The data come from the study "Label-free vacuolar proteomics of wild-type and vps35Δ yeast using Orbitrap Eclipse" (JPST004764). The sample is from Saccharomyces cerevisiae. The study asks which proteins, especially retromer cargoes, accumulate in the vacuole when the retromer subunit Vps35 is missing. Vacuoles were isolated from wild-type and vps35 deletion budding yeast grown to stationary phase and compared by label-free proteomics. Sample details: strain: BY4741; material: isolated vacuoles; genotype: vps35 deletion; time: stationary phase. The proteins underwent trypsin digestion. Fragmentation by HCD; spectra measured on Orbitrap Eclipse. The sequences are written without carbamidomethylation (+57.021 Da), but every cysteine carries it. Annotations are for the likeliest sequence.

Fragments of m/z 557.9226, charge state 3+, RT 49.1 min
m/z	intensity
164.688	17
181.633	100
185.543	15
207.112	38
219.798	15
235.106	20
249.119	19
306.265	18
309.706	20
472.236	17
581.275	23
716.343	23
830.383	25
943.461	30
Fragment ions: 207.112 [a2+] | 943.461 [y8+] | 830.383 [y7+] | 581.275 [y10++] | 716.343 [y6+] | 235.106 [b2+] | 472.236 [y8++]
Rank 1: YAFESMLNAEFHGR - 0.90
Molecular formula: C75H106N20O22S
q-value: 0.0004